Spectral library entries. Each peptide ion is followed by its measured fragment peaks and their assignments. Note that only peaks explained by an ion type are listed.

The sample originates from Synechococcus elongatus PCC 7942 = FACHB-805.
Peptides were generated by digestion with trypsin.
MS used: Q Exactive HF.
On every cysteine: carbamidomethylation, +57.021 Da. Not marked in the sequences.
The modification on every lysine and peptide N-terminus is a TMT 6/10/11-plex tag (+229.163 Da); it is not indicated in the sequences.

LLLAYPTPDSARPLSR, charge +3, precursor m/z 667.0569
112.087 9 imm(R-NH3)
136.076 53 imm(Y)
158.093 12 y1-NH3+
175.119 52 y1+
228.134 5 y4-NH3++
230.170 100 cleaved tag
274.103 20 int. DSA
298.213 5 int. LLA
315.259 28 a1+
343.254 45 b1+
393.733 30 y7++
428.343 4 a2+
455.261 4 y4-NH3+
456.338 27 b2+
472.288 16 y4+
491.259 5 y9-NH3++
499.773 6 y9++
569.422 30 b3+
598.823 8 y11++
640.460 45 b4+
680.354 5 y12++
769.433 8 y7-NH3+
772.415 4 y14++
775.529 4 a5+
786.458 4 y7+
803.523 19 b5+
884.466 4 y8-NH3+
981.511 10 y9-NH3+
998.537 4 y9+
1178.632 8 y11-H2O+
1179.606 9 y11-NH3+
1196.638 5 y11+
Probability: 0.99

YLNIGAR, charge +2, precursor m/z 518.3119
112.087 16 imm(R-NH3)
136.076 22 imm(Y)
157.109 5 y1-H2O+
158.093 38 y1-NH3+
175.119 92 y1+
229.130 6 y2-NH3+
230.170 100 cleaved tag
286.151 12 y3-NH3+
303.178 7 y3+
365.239 8 a1+
393.233 18 b1+
399.235 4 y4-NH3+
416.261 4 y4+
506.318 14 b2+
513.278 4 y5-NH3+
530.305 4 y5+
592.367 4 a3+
620.361 41 b3+
643.389 10 y6+
733.444 6 b4+
790.467 12 b5+
Probability: 0.99

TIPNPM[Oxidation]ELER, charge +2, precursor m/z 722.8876
112.087 7 imm(R-NH3)
158.093 14 y1-NH3+
175.119 65 y1+
230.170 64 cleaved tag
303.223 15 a1+
331.218 59 b1+
416.307 21 a2+
417.246 12 y3+
426.291 7 b2-H2O+
444.302 44 b2+
546.288 4 y4+
627.403 9 a4+
655.399 28 b4+
690.888 100 precursor-CH4SO++
726.378 10 y6-CH4SO+
937.474 56 y8-CH4SO+
964.532 6 b7-CH4SO+
1001.474 6 y8+
1050.559 12 y9-CH4SO+
Probability: 0.99

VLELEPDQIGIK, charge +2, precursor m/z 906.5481
230.170 100 cleaved tag
301.244 25 a1+
329.239 40 b1+
341.146 12 int. PDQ
376.276 49 y1+
414.327 4 a2+
442.323 21 b2+
489.360 9 y2+
543.371 8 a3+
546.382 35 y3+
571.366 49 b3+
624.333 3 int. PDQIGI
656.455 5 a4+
659.465 10 y4+
684.450 23 b4+
770.497 8 y5-NH3+
785.497 7 a5+
787.524 14 y5+
813.492 41 b5+
999.604 35 y7+
1025.572 13 b7+
1110.637 3 y8-H2O+
1128.648 7 y8+
1153.631 7 b8+
1241.732 6 y9+
1266.718 3 b9+
1323.735 4 b10+
1370.775 4 y10+
1483.858 5 y11+
Probability: 0.99

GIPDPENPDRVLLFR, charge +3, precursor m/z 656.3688
112.087 12 imm(R-NH3)
120.081 52 imm(F)
157.109 4 y1-H2O+
158.093 18 y1-NH3+
175.119 87 y1+
185.092 6 int. PD-CO
199.108 18 int. PE-CO
212.103 5 int. NP
213.087 13 int. PD
227.103 20 int. PE
230.170 88 cleaved tag
259.197 7 a1+
287.192 45 b1+
305.161 10 y2-NH3+
322.188 8 y2+
341.146 14 int. PEN
372.281 43 a2+
400.276 59 b2+
402.266 23 y6++
435.272 6 y3+
499.794 5 y8-NH3++
508.306 6 y8++
548.356 10 y4+
556.815 5 y9-NH3++
565.328 25 y9++
612.356 100 b4+
647.424 12 y5+
669.863 7 y11-NH3++
678.375 96 y11++
786.501 7 y6-NH3+
901.527 5 y7-NH3+
998.581 19 y8-NH3+
1112.624 7 y9-NH3+
Probability: 0.99